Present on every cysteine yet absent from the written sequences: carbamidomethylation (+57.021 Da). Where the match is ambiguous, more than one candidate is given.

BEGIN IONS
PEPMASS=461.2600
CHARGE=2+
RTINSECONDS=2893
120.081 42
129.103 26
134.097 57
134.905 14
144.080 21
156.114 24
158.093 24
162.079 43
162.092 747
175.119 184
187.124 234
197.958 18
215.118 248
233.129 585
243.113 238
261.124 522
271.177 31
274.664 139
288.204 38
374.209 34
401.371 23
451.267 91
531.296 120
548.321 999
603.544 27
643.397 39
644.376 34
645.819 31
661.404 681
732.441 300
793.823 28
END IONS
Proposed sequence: (+42.01)-FALPYIR, 90%
Molecular formula: C46H68N10O10; Theoretical neutral mass: 920.5120 Da; Backbone bonds with an ion: 6 of 6; From protein: Uroporphyrinogen decarboxylase (UROD, P06132); Protein positions: 232-238; Observed mass: 920.505 Da; Residues the ladder does not order: none
Matched peaks: imm F at 120.081; y1-NH3 at 158.093; a1 at 162.092; y1 at 175.119; a2 at 233.129; b2-H2O at 243.113; b2 at 261.124; y2-NH3 at 271.177; y4(2+) at 274.664; y2 at 288.204; b3 at 374.209; y3 at 451.267; y4-NH3 at 531.296; y4 at 548.321; y5-NH3 at 644.376; y5 at 661.404; y6 at 732.441

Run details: Source species: Homo sapiens. Protease for the digest: trypsin. The method of fragmentation was HCD.